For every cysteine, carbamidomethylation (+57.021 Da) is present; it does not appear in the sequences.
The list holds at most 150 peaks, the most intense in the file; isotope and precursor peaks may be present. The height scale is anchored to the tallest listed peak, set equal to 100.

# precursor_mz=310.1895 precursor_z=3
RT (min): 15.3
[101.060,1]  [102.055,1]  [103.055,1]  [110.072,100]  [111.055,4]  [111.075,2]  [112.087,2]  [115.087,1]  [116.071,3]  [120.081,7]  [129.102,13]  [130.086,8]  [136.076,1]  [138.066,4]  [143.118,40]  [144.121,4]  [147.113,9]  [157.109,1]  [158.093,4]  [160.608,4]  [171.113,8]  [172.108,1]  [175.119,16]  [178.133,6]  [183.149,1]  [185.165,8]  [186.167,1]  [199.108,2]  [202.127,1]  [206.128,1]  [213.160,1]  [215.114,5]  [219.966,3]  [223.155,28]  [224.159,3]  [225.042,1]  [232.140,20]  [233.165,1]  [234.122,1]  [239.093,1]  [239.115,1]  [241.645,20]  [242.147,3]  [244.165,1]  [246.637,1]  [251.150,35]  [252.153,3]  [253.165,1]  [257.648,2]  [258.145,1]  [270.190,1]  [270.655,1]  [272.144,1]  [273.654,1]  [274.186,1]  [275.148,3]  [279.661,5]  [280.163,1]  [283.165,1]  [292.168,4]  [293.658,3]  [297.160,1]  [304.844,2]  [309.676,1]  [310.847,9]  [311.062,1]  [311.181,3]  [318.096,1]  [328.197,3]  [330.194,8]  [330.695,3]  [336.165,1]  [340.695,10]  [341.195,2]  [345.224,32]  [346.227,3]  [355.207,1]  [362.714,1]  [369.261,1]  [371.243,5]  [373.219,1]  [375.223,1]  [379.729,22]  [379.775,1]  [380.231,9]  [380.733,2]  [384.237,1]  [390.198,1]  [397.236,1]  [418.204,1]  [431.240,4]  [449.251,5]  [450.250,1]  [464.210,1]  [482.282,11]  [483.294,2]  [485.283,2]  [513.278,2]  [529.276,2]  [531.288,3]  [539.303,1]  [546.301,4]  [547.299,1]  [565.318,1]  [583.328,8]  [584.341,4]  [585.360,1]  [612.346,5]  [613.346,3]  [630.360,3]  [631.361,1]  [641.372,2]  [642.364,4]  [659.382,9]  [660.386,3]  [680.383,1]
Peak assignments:
- 147.113: y1 +K
- 390.198: y3 +NE
- 546.301: y4 +R
- 273.654: y4++
- 659.382: y5 +L
- 330.194: y5++
- 379.729: y6++ +V
- 171.113: b2 +GL
- 129.102: y1-H2O
- 130.086: y1-NH3
- 258.145: y2-H2O
- 529.276: y4-NH3
- 641.372: y5-H2O
- 143.118: a2
- 369.261: int. VLR
- 384.237: int. LRN
- 513.278: int. LRNE
- 102.055: immonium E
- 112.087: immonium R-NH3
- 144.121: a2 isotope
- 330.695: y5++ isotope
- 380.231: y6++ isotope
- 380.733: y6++ 2nd isotope
- 660.386: y5 isotope
Proposed peptide: GLVLRNEK (80%); other (20%)
Measured neutral mass: 927.547 Da

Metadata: Derived from Homo sapiens. The sample: strain: 5-8F nasopharyngeal carcinoma cell line; material: cell lysate; health: nasopharyngeal carcinoma; extract: anti-EphA2 co-immunoprecipitate, SDS-PAGE in-gel tryptic digest. Digested with trypsin. MS/MS on Q Exactive, fragmentation by HCD.